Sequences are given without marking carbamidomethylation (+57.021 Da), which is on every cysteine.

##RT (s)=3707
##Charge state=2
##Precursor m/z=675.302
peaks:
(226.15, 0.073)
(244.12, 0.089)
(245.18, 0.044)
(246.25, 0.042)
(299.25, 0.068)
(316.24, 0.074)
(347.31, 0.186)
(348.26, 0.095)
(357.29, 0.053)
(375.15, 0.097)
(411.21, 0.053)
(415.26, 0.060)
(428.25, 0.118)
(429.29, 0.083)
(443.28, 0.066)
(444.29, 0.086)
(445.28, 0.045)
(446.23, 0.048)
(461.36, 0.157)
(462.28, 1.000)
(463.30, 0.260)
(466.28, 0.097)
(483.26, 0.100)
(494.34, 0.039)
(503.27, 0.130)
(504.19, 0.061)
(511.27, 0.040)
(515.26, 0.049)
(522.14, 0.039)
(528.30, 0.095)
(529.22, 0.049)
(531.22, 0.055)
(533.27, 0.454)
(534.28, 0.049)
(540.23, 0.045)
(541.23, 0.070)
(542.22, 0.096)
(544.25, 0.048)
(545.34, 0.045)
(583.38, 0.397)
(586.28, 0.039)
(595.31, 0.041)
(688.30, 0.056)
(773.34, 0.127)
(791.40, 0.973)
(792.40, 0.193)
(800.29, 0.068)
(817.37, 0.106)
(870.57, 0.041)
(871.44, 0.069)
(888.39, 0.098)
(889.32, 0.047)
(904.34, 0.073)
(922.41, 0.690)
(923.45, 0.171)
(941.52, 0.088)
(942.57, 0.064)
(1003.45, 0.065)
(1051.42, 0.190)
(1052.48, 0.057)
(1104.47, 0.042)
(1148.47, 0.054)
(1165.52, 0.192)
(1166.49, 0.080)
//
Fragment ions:
y_3 +TAR	347.31
y_4 +D	462.28
y_5 +A	533.27
y_7 +EE	791.40
y_8 +M	922.41
y_9 +E	1051.42
y_10 +N	1165.52
y_10 2+	583.38
b_3 +ALN	299.25
b_4 +E	428.25
b_6 +ME	688.30
b_7 +E	817.37
b_8 +A	888.39
b_9 +D	1003.45
b_10 +T	1104.47
y_4-H2O	444.29
y_5-H2O	515.26
y_7-H2O	773.34
y_8-H2O	904.34
y_10-NH3	1148.47
b_4-NH3	411.21
b_5-H2O	541.23
b_5-NH3	542.22
b_7-NH3	800.29
b_8-NH3	871.44
a_5	531.22
y_4 iso1	463.30
y_5 iso1	534.28
y_7 iso1	792.40
b_8 iso1	889.32
y_8 iso1	923.45
y_9 iso1	1052.48
y_10 iso1	1166.49
ID: ALNEMEEADTAR (prob. 99%)
Mods: none
Chemical formula: C53H88N16O23S
Monoisotopic mass: 1348.5929 Da
Bond coverage: 9 of 11
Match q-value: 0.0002
Protein match: Putative soluble lytic transglycosylase (mltE, Q6MNV6)
Position in protein: 297-308
Precursor neutral mass: 1348.589 Da

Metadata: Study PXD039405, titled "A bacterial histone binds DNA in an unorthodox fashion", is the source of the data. Digestion: trypsin. Fragmentation used: CID. Fragment tolerance: 0.5 m/z.